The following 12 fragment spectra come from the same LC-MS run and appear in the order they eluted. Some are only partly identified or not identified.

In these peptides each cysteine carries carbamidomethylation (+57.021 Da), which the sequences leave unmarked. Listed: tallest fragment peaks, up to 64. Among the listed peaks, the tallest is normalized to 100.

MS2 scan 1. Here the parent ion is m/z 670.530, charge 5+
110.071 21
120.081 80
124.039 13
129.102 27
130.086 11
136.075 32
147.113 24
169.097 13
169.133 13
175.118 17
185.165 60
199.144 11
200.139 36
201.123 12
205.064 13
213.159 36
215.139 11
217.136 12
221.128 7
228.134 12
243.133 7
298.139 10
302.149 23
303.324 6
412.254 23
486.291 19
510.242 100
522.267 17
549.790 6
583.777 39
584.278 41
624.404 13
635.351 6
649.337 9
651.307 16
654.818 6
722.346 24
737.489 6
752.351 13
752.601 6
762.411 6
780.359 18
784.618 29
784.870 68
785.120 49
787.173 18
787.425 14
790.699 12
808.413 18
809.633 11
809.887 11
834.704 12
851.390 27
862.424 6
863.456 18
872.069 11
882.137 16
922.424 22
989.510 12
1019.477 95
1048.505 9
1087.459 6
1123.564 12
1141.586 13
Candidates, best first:
* IVLGDHVLMDGGTGCVHTAPGHGEDDYKVGLK isolated at M+1	probable, 90%
Molecular formula: C144H227N41O47S2
Order taken from the database: I1-V2, L3-H6, L8-M9, G11-V16, H17-H22, G23-L31
Peak identities:
110.071 21 immonium H
120.081 80 ?
124.039 13 ?
129.102 27 y1-H2O+
130.086 11 y1-NH3+
136.075 32 immonium Y
147.113 24 y1+
169.097 13 ?
169.133 13 ?
175.118 17 ?
185.165 60 a2+
199.144 11 ?
200.139 36 ?
201.123 12 ?
205.064 13 ?
213.159 36 b2+
215.139 11 ?
217.136 12 ?
221.128 7 ?
228.134 12 ?
243.133 7 ?
298.139 10 ?
302.149 23 ?
303.324 6 ?
412.254 23 ?
486.291 19 ?
510.242 100 ?
522.267 17 ?
549.790 6 ?
583.777 39 ?
584.278 41 ?
624.404 13 ?
635.351 6 b6+
649.337 9 ?
651.307 16 ?
654.818 6 ?
722.346 24 ?
737.489 6 ?
752.351 13 y22+++
752.601 6 ?
762.411 6 ?
780.359 18 ?
784.618 29 ?
784.870 68 ?
785.120 49 ?
787.173 18 ?
787.425 14 ?
790.699 12 y23+++
808.413 18 ?
809.633 11 ?
809.887 11 ?
834.704 12 ?
851.390 27 ?
862.424 6 y16++
863.456 18 ?
872.069 11 y25+++
882.137 16 ?
922.424 22 ?
989.510 12 ?
1019.477 95 ?
1048.505 9 ?
1087.459 6 ?
1123.564 12 y10+
1141.586 13 ?

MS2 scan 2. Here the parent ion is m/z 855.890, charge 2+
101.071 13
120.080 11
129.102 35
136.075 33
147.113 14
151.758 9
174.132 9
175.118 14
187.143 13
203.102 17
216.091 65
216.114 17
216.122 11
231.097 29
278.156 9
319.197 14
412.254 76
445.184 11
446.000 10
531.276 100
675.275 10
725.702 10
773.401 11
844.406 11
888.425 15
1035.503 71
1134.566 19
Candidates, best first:
* TEGCQVFDELPDTAK isolated at M+1	secure, 99%
Molecular formula: C72H112N18O28S
Order taken from the database: T1-E2, G3-Q5, E9-L10, P11-D12, T13-A14
Peak identities:
101.071 13 immonium Q
120.080 11 immonium F
129.102 35 y1-H2O+
136.075 33 ?
147.113 14 y1+
151.758 9 ?
174.132 9 ?
175.118 14 ?
187.143 13 ?
203.102 17 a2+
216.091 65 ?
216.114 17 ?
216.122 11 ?
231.097 29 b2+
278.156 9 ?
319.197 14 y3+
412.254 76 ?
445.184 11 int GCQV
446.000 10 ?
531.276 100 y5+
675.275 10 b6+
725.702 10 ?
773.401 11 y7+
844.406 11 ?
888.425 15 y8+
1035.503 71 y9+
1134.566 19 y10+

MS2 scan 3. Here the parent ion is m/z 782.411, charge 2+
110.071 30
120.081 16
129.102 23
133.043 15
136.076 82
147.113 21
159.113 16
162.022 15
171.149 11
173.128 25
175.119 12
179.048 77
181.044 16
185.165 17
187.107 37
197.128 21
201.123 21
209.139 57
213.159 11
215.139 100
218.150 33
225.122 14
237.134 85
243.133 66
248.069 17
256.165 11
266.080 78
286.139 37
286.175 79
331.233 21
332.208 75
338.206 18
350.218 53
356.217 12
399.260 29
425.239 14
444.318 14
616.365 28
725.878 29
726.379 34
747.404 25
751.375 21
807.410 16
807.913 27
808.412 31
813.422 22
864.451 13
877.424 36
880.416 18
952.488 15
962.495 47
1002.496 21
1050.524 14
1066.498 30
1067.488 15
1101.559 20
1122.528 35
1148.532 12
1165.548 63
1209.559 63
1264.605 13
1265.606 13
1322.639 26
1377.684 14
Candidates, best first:
* SVVIVGGGW(+15.99)GGLTM(+15.99)AK	outside chance, 35%
* another sequence or form	favoured, 65%
Peak identities:
110.071 30 ?
120.081 16 ?
129.102 23 y1-H2O+
133.043 15 ?
136.076 82 ?
147.113 21 y1+
159.113 16 a2+
162.022 15 ?
171.149 11 ?
173.128 25 ?
175.119 12 ?
179.048 77 ?
181.044 16 ?
185.165 17 ?
187.107 37 b2+
197.128 21 ?
201.123 21 y2-NH3+
209.139 57 ?
213.159 11 ?
215.139 100 ?
218.150 33 y2+
225.122 14 ?
237.134 85 ?
243.133 66 ?
248.069 17 ?
256.165 11 ?
266.080 78 ?
286.139 37 ?
286.175 79 b3+
331.233 21 ?
332.208 75 ?
338.206 18 ?
350.218 53 ?
356.217 12 ?
399.260 29 b4+
425.239 14 ?
444.318 14 ?
616.365 28 ?
725.878 29 ?
726.379 34 ?
747.404 25 ?
751.375 21 ?
807.410 16 ?
807.913 27 ?
808.412 31 ?
813.422 22 ?
864.451 13 ?
877.424 36 y8-H2O+
880.416 18 ?
952.488 15 ?
962.495 47 ?
1002.496 21 y11-CH4SO+
1050.524 14 ?
1066.498 30 y11+
1067.488 15 ?
1101.559 20 ?
1122.528 35 ?
1148.532 12 y12-NH3+
1165.548 63 ?
1209.559 63 ?
1264.605 13 ?
1265.606 13 ?
1322.639 26 ?
1377.684 14 ?

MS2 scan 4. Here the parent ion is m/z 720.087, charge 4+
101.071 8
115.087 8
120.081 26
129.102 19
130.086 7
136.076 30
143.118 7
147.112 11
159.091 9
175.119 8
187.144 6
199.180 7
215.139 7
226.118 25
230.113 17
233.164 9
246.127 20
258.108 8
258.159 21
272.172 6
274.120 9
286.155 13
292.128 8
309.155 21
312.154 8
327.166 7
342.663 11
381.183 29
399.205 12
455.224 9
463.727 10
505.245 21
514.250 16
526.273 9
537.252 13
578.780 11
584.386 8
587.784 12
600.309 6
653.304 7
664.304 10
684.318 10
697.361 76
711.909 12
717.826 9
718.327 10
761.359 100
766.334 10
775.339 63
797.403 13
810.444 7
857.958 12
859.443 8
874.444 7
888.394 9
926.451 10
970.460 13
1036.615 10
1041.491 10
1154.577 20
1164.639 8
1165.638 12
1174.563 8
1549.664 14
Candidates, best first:
* ARS(+27.99)GHFMETFIEDPQTQLPGTSM(+15.99)PR	outside chance, 30%
* (+27.99)-ARSGHFMETFIEDPQTQLPGTSM(+15.99)PR	outside chance, 5%
* another sequence or form	favoured, 65%
The fragments leave the site open.
Peak identities (top candidate):
101.071 8 immonium Q
115.087 8 ?
120.081 26 immonium F
129.102 19 ?
130.086 7 ?
136.076 30 ?
143.118 7 ?
147.112 11 ?
159.091 9 ?
175.119 8 y1+
187.144 6 ?
199.180 7 ?
215.139 7 ?
226.118 25 ?
230.113 17 ?
233.164 9 ?
246.127 20 ?
258.108 8 ?
258.159 21 ?
272.172 6 y2+
274.120 9 ?
286.155 13 ?
292.128 8 ?
309.155 21 int PQT-H2O
312.154 8 ?
327.166 7 int PQT
342.663 11 b6++
381.183 29 y7++
399.205 12 ?
455.224 9 int PQTQ
463.727 10 ?
505.245 21 ?
514.250 16 ?
526.273 9 ?
537.252 13 b5+
578.780 11 ?
584.386 8 ?
587.784 12 ?
600.309 6 y6-CH4SO+
653.304 7 b11++
664.304 10 y6+
684.318 10 b6+
697.361 76 y7-CH4SO+
711.909 12 ?
717.826 9 b12++
718.327 10 b12++ isotope
761.359 100 y7+
766.334 10 b13-H2O++
775.339 63 b13++
797.403 13 ?
810.444 7 y8-CH4SO+
857.958 12 ?
859.443 8 ?
874.444 7 y8+
888.394 9 ?
926.451 10 ?
970.460 13 ?
1036.615 10 ?
1041.491 10 ?
1154.577 20 ?
1164.639 8 ?
1165.638 12 ?
1174.563 8 ?
1549.664 14 b13+

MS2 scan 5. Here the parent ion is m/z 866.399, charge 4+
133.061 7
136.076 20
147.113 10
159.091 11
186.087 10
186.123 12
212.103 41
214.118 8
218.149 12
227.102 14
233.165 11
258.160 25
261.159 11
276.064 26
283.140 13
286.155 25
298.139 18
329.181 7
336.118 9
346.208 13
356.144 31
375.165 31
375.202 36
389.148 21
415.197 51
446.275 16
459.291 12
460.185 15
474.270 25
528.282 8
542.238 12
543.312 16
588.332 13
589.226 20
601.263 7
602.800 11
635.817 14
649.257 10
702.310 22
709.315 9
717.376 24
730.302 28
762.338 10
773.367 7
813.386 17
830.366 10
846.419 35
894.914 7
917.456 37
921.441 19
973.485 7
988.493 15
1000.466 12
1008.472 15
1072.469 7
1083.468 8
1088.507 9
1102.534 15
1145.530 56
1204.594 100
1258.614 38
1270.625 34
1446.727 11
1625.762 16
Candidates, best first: none found

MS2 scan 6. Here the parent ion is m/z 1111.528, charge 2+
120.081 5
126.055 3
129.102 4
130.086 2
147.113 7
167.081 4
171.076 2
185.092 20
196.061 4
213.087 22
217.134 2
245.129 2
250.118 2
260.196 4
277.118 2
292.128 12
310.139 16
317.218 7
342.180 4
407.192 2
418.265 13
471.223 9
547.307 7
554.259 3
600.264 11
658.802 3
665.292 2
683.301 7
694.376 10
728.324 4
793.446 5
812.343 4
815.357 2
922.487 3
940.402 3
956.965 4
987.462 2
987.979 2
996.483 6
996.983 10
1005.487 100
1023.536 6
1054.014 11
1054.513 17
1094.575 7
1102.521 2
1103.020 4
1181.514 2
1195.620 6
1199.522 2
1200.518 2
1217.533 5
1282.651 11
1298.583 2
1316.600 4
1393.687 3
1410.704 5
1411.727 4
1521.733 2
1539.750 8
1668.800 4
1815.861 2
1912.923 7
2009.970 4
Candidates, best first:
* DPPAFEDQ(-17.03)STKTEVFETGIK	uncertain, 55%
* another sequence or form	uncertain, 45%
Peak identities:
120.081 5 immonium F
126.055 3 ?
129.102 4 y1-H2O+
130.086 2 y1-NH3+
147.113 7 y1+
167.081 4 ?
171.076 2 ?
185.092 20 a2+
196.061 4 ?
213.087 22 b2+
217.134 2 ?
245.129 2 ?
250.118 2 ?
260.196 4 y2+
277.118 2 int FE
292.128 12 b3-H2O+
310.139 16 b3+
317.218 7 y3+
342.180 4 ?
407.192 2 ?
418.265 13 y4+
471.223 9 ?
547.307 7 y5+
554.259 3 ?
600.264 11 b11++
658.802 3 ?
665.292 2 ?
683.301 7 ?
694.376 10 y6+
728.324 4 ?
793.446 5 y7+
812.343 4 ?
815.357 2 ?
922.487 3 y8+
940.402 3 ?
956.965 4 y17++
987.462 2 ?
987.979 2 ?
996.483 6 y18-H2O++
996.983 10 y18-NH3++
1005.487 100 y18++
1023.536 6 y9+
1054.014 11 y19++
1054.513 17 y19++ isotope
1094.575 7 ?
1102.521 2 parent-H2O++
1103.020 4 parent-NH3++
1181.514 2 b11-H2O+
1195.620 6 ?
1199.522 2 b11+
1200.518 2 b11+ isotope
1217.533 5 ?
1282.651 11 ?
1298.583 2 ?
1316.600 4 ?
1393.687 3 ?
1410.704 5 ?
1411.727 4 ?
1521.733 2 ?
1539.750 8 ?
1668.800 4 ?
1815.861 2 ?
1912.923 7 y17+
2009.970 4 y18+

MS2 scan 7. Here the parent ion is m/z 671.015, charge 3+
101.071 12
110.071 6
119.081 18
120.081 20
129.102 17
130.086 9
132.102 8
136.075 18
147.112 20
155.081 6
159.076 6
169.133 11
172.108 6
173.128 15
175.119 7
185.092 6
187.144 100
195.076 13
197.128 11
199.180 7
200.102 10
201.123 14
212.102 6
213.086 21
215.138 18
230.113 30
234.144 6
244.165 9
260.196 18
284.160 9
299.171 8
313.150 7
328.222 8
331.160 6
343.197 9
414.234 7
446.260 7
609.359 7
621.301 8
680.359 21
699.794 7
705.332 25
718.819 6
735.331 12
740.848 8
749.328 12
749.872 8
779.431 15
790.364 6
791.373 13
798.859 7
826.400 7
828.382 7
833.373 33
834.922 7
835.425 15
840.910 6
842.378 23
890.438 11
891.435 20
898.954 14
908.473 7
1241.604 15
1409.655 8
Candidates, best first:
* TIQAVGVTPDVEVSFGEIK with a sodium ion in place of a proton (+21.982 Da) (unlocalised)	probable, 90%
Peak identities:
101.071 12 immonium Q
110.071 6 ?
119.081 18 ?
120.081 20 immonium F
129.102 17 y1-H2O+
130.086 9 y1-NH3+
132.102 8 ?
136.075 18 ?
147.112 20 y1+
155.081 6 ?
159.076 6 ?
169.133 11 ?
172.108 6 int QA-CO
173.128 15 int VT-CO
175.119 7 ?
185.092 6 ?
187.144 100 a2+
195.076 13 ?
197.128 11 b2-H2O+
199.180 7 ?
200.102 10 int QA
201.123 14 int VT
212.102 6 ?
213.086 21 ?
215.138 18 b2+
230.113 30 ?
234.144 6 ?
244.165 9 ?
260.196 18 y2+
284.160 9 ?
299.171 8 int QAV
313.150 7 ?
328.222 8 ?
331.160 6 ?
343.197 9 b3+
414.234 7 b4+
446.260 7 y4+
609.359 7 ?
621.301 8 y11++
680.359 21 y6+
699.794 7 ?
705.332 25 ?
718.819 6 ?
735.331 12 ?
740.848 8 ?
749.328 12 ?
749.872 8 y14++
779.431 15 y7+
790.364 6 ?
791.373 13 ?
798.859 7 ?
826.400 7 ?
828.382 7 ?
833.373 33 ?
834.922 7 y16++
835.425 15 ?
840.910 6 ?
842.378 23 ?
890.438 11 y17-NH3++
891.435 20 ?
898.954 14 y17++
908.473 7 y8+
1241.604 15 y11+
1409.655 8 ?

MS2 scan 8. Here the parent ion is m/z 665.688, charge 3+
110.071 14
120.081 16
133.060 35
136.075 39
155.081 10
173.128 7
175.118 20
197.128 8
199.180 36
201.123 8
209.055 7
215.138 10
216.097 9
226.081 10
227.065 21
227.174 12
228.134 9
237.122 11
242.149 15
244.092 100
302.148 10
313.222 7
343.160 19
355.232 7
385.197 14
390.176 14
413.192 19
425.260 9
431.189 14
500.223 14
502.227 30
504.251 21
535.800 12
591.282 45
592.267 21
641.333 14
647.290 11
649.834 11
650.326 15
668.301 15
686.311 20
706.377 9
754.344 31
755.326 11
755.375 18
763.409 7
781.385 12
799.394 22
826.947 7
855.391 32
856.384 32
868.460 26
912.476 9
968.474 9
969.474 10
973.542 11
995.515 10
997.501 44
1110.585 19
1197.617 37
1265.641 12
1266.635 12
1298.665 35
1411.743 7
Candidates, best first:
* DQVAGLLTSIE(+14.02)VNSEHIR	uncertain, 40%
* another sequence or form	uncertain, 60%
Peak identities:
110.071 14 immonium H
120.081 16 ?
133.060 35 ?
136.075 39 ?
155.081 10 ?
173.128 7 ?
175.118 20 y1+
197.128 8 ?
199.180 36 ?
201.123 8 ?
209.055 7 ?
215.138 10 ?
216.097 9 a2+
226.081 10 b2-H2O+
227.065 21 b2-NH3+
227.174 12 ?
228.134 9 int VAG
237.122 11 ?
242.149 15 int AGL
244.092 100 b2+
302.148 10 ?
313.222 7 ?
343.160 19 b3+
355.232 7 int AGLL
385.197 14 ?
390.176 14 ?
413.192 19 ?
425.260 9 y3+
431.189 14 ?
500.223 14 ?
502.227 30 ?
504.251 21 ?
535.800 12 ?
591.282 45 ?
592.267 21 ?
641.333 14 y5+
647.290 11 ?
649.834 11 y11++
650.326 15 ?
668.301 15 ?
686.311 20 ?
706.377 9 y12++
754.344 31 ?
755.326 11 ?
755.375 18 y6+
763.409 7 ?
781.385 12 ?
799.394 22 ?
826.947 7 y15++
855.391 32 ?
856.384 32 ?
868.460 26 ?
912.476 9 ?
968.474 9 ?
969.474 10 ?
973.542 11 ?
995.515 10 ?
997.501 44 y8+
1110.585 19 y9+
1197.617 37 y10+
1265.641 12 ?
1266.635 12 ?
1298.665 35 y11+
1411.743 7 y12+

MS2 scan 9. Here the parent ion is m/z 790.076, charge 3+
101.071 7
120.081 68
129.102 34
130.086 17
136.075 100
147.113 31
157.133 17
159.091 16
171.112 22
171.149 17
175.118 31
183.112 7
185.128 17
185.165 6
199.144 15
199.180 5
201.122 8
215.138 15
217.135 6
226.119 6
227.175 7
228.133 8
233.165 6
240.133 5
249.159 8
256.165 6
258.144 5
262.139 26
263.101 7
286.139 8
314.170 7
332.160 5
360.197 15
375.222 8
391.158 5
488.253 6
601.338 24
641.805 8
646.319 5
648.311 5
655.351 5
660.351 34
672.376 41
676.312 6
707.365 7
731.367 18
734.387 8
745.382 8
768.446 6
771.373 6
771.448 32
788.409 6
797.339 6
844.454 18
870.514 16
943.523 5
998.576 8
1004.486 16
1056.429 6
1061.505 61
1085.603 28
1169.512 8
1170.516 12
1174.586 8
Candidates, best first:
* MLDM(+15.99)GIESYLISGAVVAIQGQR isolated at M+1	favoured, 70%
* M(+15.99)LDMGIESYLISGAVVAIQGQR isolated at M+1	outside chance, 25%
The fragments leave the site open.
Peak identities (top candidate):
101.071 7 immonium Q
120.081 68 ?
129.102 34 ?
130.086 17 ?
136.075 100 immonium Y
147.113 31 ?
157.133 17 ?
159.091 16 ?
171.112 22 ?
171.149 17 ?
175.118 31 y1+
183.112 7 ?
185.128 17 ?
185.165 6 ?
199.144 15 ?
199.180 5 ?
201.122 8 ?
215.138 15 ?
217.135 6 a2+
226.119 6 ?
227.175 7 ?
228.133 8 int GAV
233.165 6 ?
240.133 5 int ISG-H2O
249.159 8 ?
256.165 6 ?
258.144 5 int ISG
262.139 26 ?
263.101 7 ?
286.139 8 ?
314.170 7 ?
332.160 5 a3+
360.197 15 y3+
375.222 8 ?
391.158 5 ?
488.253 6 y4+
601.338 24 y5+
641.805 8 ?
646.319 5 ?
648.311 5 ?
655.351 5 y6-NH3+
660.351 34 ?
672.376 41 y6+
676.312 6 ?
707.365 7 ?
731.367 18 ?
734.387 8 ?
745.382 8 ?
768.446 6 ?
771.373 6 ?
771.448 32 y7+
788.409 6 ?
797.339 6 ?
844.454 18 ?
870.514 16 y8+
943.523 5 ?
998.576 8 y10+
1004.486 16 ?
1056.429 6 b9+
1061.505 61 ?
1085.603 28 y11+
1169.512 8 b10+
1170.516 12 b10+ isotope
1174.586 8 ?

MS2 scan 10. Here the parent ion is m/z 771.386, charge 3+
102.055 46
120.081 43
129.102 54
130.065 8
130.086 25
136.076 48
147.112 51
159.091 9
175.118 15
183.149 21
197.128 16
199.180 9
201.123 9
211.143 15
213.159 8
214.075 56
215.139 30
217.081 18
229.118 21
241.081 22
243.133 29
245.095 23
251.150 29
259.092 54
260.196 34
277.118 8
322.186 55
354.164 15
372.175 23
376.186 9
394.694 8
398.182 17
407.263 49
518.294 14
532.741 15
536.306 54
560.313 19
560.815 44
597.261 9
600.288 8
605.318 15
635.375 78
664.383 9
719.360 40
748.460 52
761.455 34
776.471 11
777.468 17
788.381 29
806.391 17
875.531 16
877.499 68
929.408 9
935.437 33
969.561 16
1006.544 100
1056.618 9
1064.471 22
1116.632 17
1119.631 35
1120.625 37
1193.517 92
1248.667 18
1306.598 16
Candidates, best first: none found

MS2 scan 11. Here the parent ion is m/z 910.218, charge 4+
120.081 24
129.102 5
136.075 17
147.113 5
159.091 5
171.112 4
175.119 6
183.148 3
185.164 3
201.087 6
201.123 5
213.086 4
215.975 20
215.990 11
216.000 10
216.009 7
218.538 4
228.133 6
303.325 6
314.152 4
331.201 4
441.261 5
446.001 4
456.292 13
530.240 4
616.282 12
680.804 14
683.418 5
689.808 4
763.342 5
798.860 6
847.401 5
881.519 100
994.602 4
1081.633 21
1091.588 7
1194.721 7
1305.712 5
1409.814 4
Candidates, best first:
* LAGMTGTAQTEATEFAEIYN(+0.98)LEVLSIPTNLPIAR isolated at M+2	uncertain, 45%
* LAGMTGTAQ(+0.98)TEATEFAEIYNLEVLSIPTNLPIAR isolated at M+2	outside chance, 10%
* another sequence or form	uncertain, 45%
Peak identities (top candidate):
120.081 24 immonium F
129.102 5 ?
136.075 17 immonium Y
147.113 5 ?
159.091 5 ?
171.112 4 ?
175.119 6 y1+
183.148 3 ?
185.164 3 ?
201.087 6 int EA
201.123 5 int LS
213.086 4 ?
215.975 20 ?
215.990 11 ?
216.000 10 ?
216.009 7 ?
218.538 4 ?
228.133 6 int NL
303.325 6 ?
314.152 4 ?
331.201 4 ?
441.261 5 y8++
446.001 4 ?
456.292 13 y4+
530.240 4 ?
616.282 12 ?
680.804 14 ?
683.418 5 y6+
689.808 4 ?
763.342 5 ?
798.860 6 ?
847.401 5 ?
881.519 100 y8+
994.602 4 y9+
1081.633 21 y10+
1091.588 7 ?
1194.721 7 y11+
1305.712 5 ?
1409.814 4 ?

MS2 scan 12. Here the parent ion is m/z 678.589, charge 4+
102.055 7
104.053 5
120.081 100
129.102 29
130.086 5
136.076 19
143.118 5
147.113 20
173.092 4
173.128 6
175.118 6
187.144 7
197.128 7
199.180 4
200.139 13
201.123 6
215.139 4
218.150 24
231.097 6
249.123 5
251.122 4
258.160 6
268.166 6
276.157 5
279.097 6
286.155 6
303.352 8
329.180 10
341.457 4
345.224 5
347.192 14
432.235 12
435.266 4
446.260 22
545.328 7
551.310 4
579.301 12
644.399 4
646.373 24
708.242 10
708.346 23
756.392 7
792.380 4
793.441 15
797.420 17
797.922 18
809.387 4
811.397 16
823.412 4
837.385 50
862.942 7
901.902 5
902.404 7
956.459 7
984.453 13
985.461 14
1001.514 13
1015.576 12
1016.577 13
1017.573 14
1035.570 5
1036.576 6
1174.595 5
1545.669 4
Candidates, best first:
* GRFAFEEFM(+15.99)TDEAKELFTVVEAK isolated at M+1	probable, 90%
Molecular formula: C123H184N28O39S
Order taken from the database: G1-A4, M9-K14, E15-L16
Peak identities:
102.055 7 immonium E
104.053 5 immonium M
120.081 100 immonium F
129.102 29 y1-H2O+
130.086 5 y1-NH3+
136.076 19 ?
143.118 5 ?
147.113 20 y1+
173.092 4 ?
173.128 6 ?
175.118 6 ?
187.144 7 ?
197.128 7 ?
199.180 4 ?
200.139 13 y2-H2O+
201.123 6 y2-NH3+
215.139 4 ?
218.150 24 y2+
231.097 6 ?
249.123 5 int FT
251.122 4 ?
258.160 6 ?
268.166 6 ?
276.157 5 ?
279.097 6 ?
286.155 6 ?
303.352 8 ?
329.180 10 y3-H2O+
341.457 4 ?
345.224 5 ?
347.192 14 y3+
432.235 12 b4+
435.266 4 ?
446.260 22 y4+
545.328 7 y5+
551.310 4 a5+
579.301 12 b5+
644.399 4 ?
646.373 24 y6+
708.242 10 ?
708.346 23 b6+
756.392 7 ?
792.380 4 ?
793.441 15 y7+
797.420 17 ?
797.922 18 ?
809.387 4 a7+
811.397 16 ?
823.412 4 ?
837.385 50 b7+
862.942 7 ?
901.902 5 ?
902.404 7 ?
956.459 7 a8+
984.453 13 b8+
985.461 14 b8+ isotope
1001.514 13 ?
1015.576 12 ?
1016.577 13 ?
1017.573 14 ?
1035.570 5 y9+
1036.576 6 y9+ isotope
1174.595 5 ?
1545.669 4 ?

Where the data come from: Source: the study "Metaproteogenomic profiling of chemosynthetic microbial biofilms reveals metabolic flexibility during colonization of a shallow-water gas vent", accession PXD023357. Sample conditions: organism: microbial mat metagenome (Epsilon- and Gammaproteobacteria); material: filamentous microbial biofilm; setting: shallow-water marine gas vent, about 3 m depth; extract: total protein, Laemmli buffer and urea, in-gel trypsin digest; method: label-free nanoLC-MS/MS, C18, Q Exactive HF, data-dependent acquisition. Protein cleavage by trypsin.